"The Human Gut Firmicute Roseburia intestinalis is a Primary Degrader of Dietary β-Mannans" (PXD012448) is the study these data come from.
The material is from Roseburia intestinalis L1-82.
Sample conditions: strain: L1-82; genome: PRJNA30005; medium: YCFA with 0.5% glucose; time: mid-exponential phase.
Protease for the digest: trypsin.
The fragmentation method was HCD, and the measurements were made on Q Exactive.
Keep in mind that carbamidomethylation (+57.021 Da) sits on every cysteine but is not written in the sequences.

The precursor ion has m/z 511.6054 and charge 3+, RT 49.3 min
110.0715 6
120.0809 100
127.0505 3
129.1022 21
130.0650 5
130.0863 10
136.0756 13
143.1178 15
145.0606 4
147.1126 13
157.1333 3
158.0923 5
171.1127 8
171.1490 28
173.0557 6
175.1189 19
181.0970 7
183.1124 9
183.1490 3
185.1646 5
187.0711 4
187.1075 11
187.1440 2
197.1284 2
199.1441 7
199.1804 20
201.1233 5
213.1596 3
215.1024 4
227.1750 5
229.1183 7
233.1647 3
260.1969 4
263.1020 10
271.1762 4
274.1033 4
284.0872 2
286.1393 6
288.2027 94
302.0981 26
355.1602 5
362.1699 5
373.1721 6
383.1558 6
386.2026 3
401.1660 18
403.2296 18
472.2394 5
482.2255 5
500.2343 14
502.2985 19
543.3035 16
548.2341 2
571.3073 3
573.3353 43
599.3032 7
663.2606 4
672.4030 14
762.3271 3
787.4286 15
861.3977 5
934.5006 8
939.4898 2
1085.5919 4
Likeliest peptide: VVN(deam)GEVFDVAVDLR
Assignment confidence: 95%
Lower-ranked matches: none
Modifications: deamidation on N3
Theoretical neutral mass: 1531.7882 Da
Precursor error: +4.0 ppm
Bond coverage: 10 of 13
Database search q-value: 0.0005
Protein match: dTDP-4-dehydrorhamnose 3,5-epimerase (rfbC, C7G9J8)
Protein positions: 79-92
Protein's organism: Roseburia intestinalis
Order taken from the database: N3-E5
Peak assignments: 175.1189 y1 +R, 288.2027 y2 +L, 403.2296 y3 +D, 502.2985 y4 +V, 573.3353 y5 +A, 672.4030 y6 +V, 787.4286 y7 +D, 934.5006 y8 +F, 199.1441 b2 +VV, 500.2343 b5 +N(deam)GE, 599.3032 b6 +V, 861.3977 b8 +FD, 158.0923 y1-NH3, 271.1762 y2-NH3, 386.2026 y3-NH3, 482.2255 b5-H2O, 171.1490 a2, 472.2394 a5, 571.3073 a6, 143.1178 internal-VA-CO, 145.0606 internal-N(deam)G-CO, 171.1127 internal-VA, 173.0557 internal-N(deam)G, 187.0711 internal-GE, 187.1075 internal-VN(deam)-CO, 201.1233 internal-EV-CO, 215.1024 internal-VN(deam), 229.1183 internal-EV, 263.1020 internal-FD, 284.0872 internal-N(deam)GE-H2O, 286.1393 internal-GEV, 302.0981 internal-N(deam)GE, 362.1699 internal-VFD, 401.1660 internal-VN(deam)GE, 120.0809 immonium F